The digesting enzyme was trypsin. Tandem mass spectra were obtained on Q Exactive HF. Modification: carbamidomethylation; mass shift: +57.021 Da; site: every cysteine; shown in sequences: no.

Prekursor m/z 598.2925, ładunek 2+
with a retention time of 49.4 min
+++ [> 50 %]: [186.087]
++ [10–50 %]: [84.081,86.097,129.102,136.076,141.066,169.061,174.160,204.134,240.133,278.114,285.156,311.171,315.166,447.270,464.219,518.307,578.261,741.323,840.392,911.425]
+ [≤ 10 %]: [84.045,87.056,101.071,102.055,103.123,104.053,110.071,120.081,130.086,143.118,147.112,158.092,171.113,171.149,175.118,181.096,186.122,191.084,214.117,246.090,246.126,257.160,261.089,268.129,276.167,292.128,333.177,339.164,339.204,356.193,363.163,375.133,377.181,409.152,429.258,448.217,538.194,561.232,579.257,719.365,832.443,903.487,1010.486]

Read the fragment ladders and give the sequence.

Taking the precursor at m/z 598.2925 with its charge of 2+, we get a neutral mass of 1194.570 Da.

y series read C-terminus first; origin at water plus a proton (19.018):
y1 147.112: +128.094 = K
y2 204.134: +57.022 = G
y3 333.177: +129.043 = E
y4 464.219: +131.042 = M
y5 578.261: +114.042 = N
y6 741.323: +163.062 = Y
y7 840.392: +99.069 = V
y8 911.425: +71.033 = A
End of the y ladder to MH+: 284.15 = a gap that could be Q + R

For the b series, read from the N-terminus and start from a proton (1.007):
b2 186.087: +185.080 = a gap that could be A + N, or G + Q
b3 285.156: +99.069 = V
b4 356.193: +71.037 = A

From these steps alone: <185.080>VAVYNMEGK.

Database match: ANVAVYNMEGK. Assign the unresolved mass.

The gap of 185.080 is AN, calculated 185.080.
Total: 1194.570 Da calculated, 1194.570 Da from the precursor.

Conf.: 0.99
Annotated peaks: 84.045 is imm(E-H2O), 84.081 is imm(K-NH3), 87.056 is imm(N), 102.055 is imm(E), 104.053 is imm(M), 129.102 is y1-H2O, 130.086 is y1-NH3, 136.076 is imm(Y), 143.118 is internal-VA-CO, 147.112 is y1, 158.092 is a2, 169.061 is b2-NH3, 171.113 is internal-VA, 186.087 is b2, 186.122 is y2-H2O, 204.134 is y2, 214.117 is internal-NV, 246.090 is internal-NM, 257.160 is a3, 261.089 is internal-ME, 268.129 is b3-NH3, 278.114 is internal-YN, 285.156 is b3, 315.166 is y3-H2O, 333.177 is y3, 339.164 is b4-NH3, 356.193 is b4, 375.133 is internal-NME, 377.181 is internal-VYN, 409.152 is internal-YNM, 448.217 is internal-AVYN, 464.219 is y4, 538.194 is internal-YNME, 561.232 is y5-NH3, 578.261 is y5, 579.257 is y5 13C, 741.323 is y6, 840.392 is y7, 911.425 is y8